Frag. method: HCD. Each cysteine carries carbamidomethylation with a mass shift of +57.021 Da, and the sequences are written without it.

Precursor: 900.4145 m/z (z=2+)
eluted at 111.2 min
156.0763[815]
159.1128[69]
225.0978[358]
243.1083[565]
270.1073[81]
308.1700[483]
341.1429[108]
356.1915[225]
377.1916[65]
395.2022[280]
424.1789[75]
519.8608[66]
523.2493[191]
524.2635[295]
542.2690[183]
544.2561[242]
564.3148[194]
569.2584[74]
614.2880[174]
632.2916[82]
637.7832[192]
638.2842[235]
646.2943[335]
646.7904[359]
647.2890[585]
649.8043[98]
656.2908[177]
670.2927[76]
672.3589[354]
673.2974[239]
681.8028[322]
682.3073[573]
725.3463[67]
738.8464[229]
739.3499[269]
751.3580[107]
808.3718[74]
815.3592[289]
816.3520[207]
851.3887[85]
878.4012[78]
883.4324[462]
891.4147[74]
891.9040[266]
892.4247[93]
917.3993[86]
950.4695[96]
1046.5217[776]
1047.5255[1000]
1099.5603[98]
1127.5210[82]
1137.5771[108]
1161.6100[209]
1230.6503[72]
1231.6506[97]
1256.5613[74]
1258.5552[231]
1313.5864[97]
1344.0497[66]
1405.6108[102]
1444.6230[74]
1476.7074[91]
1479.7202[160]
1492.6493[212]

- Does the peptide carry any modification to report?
  None to report.

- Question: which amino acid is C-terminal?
  H, that is, histidine.

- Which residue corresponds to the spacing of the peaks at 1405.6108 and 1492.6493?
  The step is 87.0385; serine (S) has residue mass 87.0320 and matches it.

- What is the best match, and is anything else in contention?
  VAHSFNCTPIEGMLSH
Reliability: 0.99
Other possibilities: nothing close

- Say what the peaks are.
  y1 at 156.0763 | y2 at 243.1083 | b3 at 308.1700 | y8 at 883.4324 | y2-H2O at 225.0978 | b5-H2O at 524.2635 | y14 2+ at 815.3592 | b4 at 395.2022 | parent-NH3 2+ at 891.9040 | y5 at 544.2561 | y6 at 673.2974 | y11 at 1258.5552 | y3 at 356.1915 | y13 at 1492.6493 | b7 at 816.3520 | b5 at 542.2690 | y12 at 1405.6108 | b12 at 1313.5864 | b8 at 917.3993 | b10 at 1127.5210 | parent-H2O 2+ at 891.4147 | b13 at 1444.6230 | b11 at 1256.5613 | b4-H2O at 377.1916

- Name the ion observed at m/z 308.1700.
  The ion observed at m/z 308.1700 is b3. It represents the first 3 residues (VAH), charge 1+.